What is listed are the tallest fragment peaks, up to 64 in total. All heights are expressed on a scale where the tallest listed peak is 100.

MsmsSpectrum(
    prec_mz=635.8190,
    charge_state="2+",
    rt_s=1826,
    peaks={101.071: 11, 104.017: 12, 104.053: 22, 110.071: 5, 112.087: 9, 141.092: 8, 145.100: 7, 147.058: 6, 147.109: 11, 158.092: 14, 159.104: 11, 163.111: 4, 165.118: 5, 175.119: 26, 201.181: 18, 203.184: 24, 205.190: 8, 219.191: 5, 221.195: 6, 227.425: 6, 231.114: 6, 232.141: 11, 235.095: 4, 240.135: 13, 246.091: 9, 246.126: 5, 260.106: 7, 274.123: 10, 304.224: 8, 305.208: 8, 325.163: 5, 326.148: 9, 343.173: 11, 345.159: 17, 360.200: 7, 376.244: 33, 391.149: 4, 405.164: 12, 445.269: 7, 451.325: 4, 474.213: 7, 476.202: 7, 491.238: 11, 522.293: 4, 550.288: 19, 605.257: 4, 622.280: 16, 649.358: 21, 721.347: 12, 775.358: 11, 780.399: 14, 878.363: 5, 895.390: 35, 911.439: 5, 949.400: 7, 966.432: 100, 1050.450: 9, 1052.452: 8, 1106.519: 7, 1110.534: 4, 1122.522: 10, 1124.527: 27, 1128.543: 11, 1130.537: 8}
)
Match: [+304.2054]-AC[+71.0371]VMMQGR (probable, 90%)
Modified residues: an iTRAQ 8-plex tag on the N-terminus and propionamide on C2; Cleavages seen: 7 of 7; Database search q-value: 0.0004; Order taken from the database: none
Peak identities:
ion	m/z
y(7)	895.390
b(1)	376.244
y(1)	175.119
Imm-M	104.053
b(3)	649.358
b(2)	550.288
y(5)	622.280
b(4)	780.399
y(1)-NH3	158.092
y(6)	721.347
C[+71.0371]VM internal	405.164
Imm-Q	101.071
y(2)	232.141
y(4)	491.238
y(3)-NH3	343.173
Imm-R-NH3	112.087
y(4)-NH3	474.213
y(3)	360.200
y(4)++	246.126
b(5)	911.439
y(7)-NH3	878.363
y(5)-NH3	605.257
a(2)	522.293

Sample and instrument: Organism: Capra hircus. Experimental condition: strain: Anhui white goat; material: ovary; itraq mix: prepubertal and pubertal ovaries. Digestion of the proteins employed trypsin. MS used: Q Exactive HF.